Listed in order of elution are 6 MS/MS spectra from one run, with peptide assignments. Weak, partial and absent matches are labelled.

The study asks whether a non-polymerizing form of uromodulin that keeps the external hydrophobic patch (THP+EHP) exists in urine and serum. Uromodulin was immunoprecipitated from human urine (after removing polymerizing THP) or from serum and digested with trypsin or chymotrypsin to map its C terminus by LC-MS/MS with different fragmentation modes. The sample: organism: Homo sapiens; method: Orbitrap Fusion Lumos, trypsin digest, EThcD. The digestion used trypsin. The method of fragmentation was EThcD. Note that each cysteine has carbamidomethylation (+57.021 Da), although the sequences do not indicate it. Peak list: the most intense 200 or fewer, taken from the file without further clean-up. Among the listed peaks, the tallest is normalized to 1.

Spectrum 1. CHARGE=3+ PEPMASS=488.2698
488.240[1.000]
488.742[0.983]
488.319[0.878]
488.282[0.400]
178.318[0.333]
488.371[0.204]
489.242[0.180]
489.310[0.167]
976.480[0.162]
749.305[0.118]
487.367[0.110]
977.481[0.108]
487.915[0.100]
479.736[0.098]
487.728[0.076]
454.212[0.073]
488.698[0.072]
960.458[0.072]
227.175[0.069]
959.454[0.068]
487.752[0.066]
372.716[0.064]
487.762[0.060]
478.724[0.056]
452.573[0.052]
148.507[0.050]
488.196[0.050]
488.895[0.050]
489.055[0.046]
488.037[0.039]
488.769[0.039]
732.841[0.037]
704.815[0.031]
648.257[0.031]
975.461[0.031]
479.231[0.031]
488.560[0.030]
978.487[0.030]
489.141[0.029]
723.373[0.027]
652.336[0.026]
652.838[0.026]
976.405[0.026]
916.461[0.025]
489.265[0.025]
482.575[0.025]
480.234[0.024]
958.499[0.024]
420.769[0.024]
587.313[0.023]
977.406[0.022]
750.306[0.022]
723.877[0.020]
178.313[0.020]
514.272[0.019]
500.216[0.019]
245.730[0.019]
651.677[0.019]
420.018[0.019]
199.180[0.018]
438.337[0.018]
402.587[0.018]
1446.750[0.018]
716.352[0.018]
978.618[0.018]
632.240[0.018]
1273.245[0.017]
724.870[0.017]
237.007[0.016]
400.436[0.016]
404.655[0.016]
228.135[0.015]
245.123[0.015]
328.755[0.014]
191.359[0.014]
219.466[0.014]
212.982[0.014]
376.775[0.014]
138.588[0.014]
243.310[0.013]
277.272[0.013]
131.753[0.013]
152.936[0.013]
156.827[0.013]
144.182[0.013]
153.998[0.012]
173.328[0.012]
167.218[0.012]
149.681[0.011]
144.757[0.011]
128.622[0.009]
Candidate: no reliable match

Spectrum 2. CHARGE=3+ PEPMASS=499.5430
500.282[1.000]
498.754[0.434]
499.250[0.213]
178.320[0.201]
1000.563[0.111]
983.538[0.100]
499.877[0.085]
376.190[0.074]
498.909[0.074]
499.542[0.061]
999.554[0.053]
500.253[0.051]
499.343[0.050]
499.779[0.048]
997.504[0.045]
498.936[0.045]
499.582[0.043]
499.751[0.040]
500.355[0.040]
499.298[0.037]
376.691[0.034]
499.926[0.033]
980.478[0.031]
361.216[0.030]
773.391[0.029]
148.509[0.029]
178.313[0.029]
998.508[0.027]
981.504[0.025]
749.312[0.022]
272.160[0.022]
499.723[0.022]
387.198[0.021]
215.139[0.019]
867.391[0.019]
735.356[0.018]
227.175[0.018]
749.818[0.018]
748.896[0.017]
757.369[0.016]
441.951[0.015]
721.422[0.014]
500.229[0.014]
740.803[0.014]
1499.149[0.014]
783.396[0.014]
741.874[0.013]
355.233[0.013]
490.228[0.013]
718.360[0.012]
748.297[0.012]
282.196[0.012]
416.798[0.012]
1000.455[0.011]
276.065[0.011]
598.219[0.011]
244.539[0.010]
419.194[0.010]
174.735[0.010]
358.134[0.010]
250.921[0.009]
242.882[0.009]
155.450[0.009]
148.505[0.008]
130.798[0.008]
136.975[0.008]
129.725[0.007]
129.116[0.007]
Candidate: no reliable match

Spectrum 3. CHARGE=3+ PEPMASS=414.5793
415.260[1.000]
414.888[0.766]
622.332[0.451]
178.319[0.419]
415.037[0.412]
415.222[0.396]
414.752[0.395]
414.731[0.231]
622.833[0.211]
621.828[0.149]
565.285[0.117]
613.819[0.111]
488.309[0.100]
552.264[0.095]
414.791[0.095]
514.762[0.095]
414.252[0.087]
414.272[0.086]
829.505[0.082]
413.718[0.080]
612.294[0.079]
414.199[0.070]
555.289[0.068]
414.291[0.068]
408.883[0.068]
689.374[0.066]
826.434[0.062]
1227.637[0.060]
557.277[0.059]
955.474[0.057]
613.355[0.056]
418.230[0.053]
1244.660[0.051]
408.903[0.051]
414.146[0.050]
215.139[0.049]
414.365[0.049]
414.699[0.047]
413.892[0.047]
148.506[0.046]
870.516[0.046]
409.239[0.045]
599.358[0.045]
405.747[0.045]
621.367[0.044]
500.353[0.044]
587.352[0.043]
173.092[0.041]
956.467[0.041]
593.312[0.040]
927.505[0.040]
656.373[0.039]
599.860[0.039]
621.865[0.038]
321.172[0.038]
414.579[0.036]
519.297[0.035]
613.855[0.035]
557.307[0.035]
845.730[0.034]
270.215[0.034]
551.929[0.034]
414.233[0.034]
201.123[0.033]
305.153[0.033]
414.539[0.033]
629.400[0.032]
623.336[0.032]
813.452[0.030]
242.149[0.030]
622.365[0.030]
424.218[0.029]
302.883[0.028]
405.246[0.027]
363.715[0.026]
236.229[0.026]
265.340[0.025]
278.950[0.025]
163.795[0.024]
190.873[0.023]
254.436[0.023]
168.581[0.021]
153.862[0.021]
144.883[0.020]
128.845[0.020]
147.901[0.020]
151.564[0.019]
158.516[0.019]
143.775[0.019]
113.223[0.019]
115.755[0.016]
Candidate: KLGNNNIVLEK 65%
Peak annotations: y4+ = 488.309 | p-NH3+++ = 408.903 | c8+ = 870.516 | p-NH3+++ isotope = 409.239 | p++ = 621.367 | z8+ = 927.505 | p++ isotope = 621.865 | b6++ = 321.172 | p+++ = 414.579 | z7+ = 813.452 | p++ 2nd isotope = 622.365

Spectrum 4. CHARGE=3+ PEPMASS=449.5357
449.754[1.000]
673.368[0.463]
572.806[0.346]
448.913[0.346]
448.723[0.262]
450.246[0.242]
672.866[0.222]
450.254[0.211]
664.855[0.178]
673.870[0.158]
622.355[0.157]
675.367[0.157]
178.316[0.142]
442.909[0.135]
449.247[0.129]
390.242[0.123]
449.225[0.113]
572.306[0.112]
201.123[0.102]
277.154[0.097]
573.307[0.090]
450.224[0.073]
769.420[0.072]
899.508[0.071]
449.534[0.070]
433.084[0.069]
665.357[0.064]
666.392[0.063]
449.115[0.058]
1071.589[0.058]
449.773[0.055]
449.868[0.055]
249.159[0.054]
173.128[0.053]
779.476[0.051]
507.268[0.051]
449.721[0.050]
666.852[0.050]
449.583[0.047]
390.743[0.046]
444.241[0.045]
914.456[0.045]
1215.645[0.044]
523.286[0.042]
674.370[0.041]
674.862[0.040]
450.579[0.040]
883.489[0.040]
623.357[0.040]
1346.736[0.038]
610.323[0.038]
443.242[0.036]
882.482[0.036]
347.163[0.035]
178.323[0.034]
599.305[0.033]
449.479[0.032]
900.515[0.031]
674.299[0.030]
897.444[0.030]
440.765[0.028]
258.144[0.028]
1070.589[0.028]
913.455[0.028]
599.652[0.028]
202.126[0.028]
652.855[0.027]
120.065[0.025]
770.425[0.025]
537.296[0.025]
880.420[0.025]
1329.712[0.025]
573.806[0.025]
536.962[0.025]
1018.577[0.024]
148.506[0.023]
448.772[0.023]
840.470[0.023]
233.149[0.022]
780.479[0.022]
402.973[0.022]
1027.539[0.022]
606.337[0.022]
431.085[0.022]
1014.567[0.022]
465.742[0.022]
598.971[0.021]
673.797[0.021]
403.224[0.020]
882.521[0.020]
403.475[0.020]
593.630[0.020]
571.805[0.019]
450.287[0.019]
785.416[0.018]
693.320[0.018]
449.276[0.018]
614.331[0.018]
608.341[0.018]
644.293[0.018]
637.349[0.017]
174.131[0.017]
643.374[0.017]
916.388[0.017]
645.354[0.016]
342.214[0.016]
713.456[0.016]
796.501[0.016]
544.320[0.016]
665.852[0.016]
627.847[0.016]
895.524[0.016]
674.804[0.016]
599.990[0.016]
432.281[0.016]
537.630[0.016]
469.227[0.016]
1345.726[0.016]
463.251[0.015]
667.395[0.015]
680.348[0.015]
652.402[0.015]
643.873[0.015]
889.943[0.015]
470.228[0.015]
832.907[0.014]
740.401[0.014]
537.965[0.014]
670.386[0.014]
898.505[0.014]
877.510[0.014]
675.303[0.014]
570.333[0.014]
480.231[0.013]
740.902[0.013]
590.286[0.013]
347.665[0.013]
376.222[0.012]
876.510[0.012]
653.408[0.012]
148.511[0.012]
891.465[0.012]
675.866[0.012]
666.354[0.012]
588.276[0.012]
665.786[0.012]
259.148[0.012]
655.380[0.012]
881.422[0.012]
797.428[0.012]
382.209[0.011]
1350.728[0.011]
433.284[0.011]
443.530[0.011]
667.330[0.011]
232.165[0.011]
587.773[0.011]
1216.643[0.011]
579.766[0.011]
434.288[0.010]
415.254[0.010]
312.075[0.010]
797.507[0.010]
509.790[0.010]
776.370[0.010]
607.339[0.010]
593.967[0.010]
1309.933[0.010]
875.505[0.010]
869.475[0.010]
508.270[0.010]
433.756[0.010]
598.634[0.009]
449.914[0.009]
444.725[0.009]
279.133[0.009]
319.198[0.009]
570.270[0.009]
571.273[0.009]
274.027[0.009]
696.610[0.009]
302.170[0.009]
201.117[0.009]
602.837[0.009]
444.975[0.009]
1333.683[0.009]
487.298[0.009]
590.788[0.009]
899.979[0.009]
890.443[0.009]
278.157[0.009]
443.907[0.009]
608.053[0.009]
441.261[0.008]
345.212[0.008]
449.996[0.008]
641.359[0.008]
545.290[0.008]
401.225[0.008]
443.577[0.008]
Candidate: none found

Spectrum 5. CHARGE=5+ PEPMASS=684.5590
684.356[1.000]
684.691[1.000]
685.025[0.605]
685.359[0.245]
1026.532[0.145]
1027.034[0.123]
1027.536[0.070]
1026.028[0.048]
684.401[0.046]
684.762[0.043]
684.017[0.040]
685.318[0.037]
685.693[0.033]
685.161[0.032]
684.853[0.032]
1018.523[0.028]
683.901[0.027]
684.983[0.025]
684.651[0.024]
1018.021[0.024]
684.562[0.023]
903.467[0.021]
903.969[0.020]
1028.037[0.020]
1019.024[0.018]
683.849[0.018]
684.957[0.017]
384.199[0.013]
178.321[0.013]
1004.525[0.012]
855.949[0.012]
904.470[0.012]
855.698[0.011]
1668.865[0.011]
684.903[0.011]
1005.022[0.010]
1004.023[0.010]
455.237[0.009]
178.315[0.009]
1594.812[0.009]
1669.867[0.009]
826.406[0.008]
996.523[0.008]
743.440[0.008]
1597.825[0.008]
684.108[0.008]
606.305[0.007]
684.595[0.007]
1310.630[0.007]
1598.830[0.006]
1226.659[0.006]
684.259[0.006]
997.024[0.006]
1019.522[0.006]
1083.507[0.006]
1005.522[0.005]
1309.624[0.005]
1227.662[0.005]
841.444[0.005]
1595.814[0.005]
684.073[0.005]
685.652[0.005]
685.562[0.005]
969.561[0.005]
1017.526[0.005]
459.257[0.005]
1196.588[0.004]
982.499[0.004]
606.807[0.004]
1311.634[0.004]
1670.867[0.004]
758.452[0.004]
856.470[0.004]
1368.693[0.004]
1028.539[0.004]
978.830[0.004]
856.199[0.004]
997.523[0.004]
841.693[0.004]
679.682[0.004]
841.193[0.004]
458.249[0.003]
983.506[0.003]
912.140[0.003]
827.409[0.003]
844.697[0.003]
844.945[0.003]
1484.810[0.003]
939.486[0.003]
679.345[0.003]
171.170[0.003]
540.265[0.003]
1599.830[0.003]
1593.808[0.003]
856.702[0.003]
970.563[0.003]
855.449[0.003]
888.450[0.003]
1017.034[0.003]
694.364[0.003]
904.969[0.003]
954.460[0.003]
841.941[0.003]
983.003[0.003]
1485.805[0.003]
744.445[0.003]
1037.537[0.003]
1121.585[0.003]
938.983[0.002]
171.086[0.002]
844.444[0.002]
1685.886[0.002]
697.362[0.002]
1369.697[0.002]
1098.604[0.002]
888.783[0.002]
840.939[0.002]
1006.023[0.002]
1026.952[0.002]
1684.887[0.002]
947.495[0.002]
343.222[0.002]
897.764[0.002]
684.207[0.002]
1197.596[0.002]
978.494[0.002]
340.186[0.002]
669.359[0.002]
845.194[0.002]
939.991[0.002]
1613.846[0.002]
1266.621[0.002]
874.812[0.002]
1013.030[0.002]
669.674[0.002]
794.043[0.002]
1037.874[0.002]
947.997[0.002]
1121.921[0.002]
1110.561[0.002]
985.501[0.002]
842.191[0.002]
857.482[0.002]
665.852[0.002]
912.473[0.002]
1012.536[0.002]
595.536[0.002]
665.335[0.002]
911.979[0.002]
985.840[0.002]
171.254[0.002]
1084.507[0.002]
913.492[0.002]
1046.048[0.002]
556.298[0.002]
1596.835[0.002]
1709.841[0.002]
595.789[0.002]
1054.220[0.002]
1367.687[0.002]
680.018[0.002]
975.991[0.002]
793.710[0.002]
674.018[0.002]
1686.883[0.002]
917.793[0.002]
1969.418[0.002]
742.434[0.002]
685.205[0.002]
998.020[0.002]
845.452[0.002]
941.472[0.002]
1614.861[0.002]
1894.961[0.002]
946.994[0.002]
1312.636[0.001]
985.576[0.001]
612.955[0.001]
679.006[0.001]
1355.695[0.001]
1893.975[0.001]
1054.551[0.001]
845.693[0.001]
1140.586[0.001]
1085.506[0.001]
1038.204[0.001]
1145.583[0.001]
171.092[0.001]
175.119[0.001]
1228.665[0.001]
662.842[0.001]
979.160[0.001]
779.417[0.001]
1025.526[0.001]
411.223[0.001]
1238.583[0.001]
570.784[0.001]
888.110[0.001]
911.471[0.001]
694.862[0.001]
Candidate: no reliable match
A peptide near this m/z would explain some peaks: ASAHAEIEQELNGVKDALR [z=3] - y1+ = 175.119 | y7+ = 758.452 | y9+ = 985.576 | y13+ = 1484.810 | y14+ = 1613.846 | y15+ = 1684.887

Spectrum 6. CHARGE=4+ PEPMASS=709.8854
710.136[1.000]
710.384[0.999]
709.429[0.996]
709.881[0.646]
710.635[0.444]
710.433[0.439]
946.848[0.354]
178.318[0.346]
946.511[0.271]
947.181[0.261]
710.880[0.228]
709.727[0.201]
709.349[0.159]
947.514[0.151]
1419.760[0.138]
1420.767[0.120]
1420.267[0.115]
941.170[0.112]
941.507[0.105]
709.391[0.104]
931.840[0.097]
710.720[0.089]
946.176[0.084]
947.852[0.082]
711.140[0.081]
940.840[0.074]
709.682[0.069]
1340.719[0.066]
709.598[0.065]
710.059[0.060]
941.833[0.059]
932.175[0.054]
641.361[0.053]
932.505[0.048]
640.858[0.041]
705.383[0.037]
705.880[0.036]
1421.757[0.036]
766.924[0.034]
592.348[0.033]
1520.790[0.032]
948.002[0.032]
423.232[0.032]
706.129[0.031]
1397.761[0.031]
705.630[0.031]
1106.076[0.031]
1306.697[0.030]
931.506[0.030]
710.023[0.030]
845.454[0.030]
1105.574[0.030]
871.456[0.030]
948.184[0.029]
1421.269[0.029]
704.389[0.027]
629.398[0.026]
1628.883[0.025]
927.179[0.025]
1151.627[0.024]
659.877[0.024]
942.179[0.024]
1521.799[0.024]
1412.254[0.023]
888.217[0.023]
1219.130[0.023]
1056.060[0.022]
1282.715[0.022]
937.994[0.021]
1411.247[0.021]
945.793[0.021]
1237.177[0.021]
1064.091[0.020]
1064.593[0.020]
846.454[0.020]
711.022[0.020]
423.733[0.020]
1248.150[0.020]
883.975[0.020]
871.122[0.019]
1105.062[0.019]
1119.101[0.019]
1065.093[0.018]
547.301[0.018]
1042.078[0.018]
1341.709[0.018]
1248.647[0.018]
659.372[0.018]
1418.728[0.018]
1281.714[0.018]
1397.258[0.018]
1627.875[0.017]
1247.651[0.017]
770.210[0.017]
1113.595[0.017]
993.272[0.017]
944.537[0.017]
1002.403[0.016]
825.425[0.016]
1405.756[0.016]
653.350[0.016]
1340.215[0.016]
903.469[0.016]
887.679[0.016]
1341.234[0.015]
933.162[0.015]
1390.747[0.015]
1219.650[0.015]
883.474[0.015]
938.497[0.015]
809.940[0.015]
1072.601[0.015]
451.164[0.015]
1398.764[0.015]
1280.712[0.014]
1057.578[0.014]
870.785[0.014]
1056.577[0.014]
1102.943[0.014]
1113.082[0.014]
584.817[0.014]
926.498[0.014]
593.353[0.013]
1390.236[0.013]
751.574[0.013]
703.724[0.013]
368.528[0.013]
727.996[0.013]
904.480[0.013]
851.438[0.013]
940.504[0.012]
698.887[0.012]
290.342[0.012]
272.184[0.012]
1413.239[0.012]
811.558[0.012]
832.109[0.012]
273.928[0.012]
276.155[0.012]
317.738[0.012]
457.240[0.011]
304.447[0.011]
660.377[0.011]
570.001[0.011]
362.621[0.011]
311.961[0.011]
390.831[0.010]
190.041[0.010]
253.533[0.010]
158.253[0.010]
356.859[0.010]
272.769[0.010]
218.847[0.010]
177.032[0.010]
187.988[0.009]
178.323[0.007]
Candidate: ILTGLNSIDQFSDVKPELEALLGAHR 25%
Peak annotations: p++++ isotope = 710.136 | p++++ 2nd isotope = 710.384 | p++++ = 709.881 | p++++ 3rd isotope = 710.635 | p+++ 2nd isotope = 946.848 | p+++ isotope = 946.511 | p+++ 3rd isotope = 947.181 | p+++ = 946.176 | p-H2O++++ = 705.383 | p-NH3++++ isotope = 705.880 | c14+ = 1520.790 | p-NH3++++ 2nd isotope = 706.129 | p-NH3++++ = 705.630 | c12+ = 1306.697 | y24+++ 2nd isotope = 871.456 | c6+ = 629.398 | z12++ isotope = 659.877 | c14+ isotope = 1521.799 | b23-NH3++ = 1219.130 | z16++ isotope = 883.975 | y24+++ isotope = 871.122 | z20++ = 1105.062 | z12++ = 659.372 | c25++ = 1340.215 | c11+ = 1219.650 | z16++ = 883.474 | z15++ = 809.940 | c10+ = 1072.601 | y24+++ = 870.785 | y20++ = 1113.082 | z12++ 2nd isotope = 660.377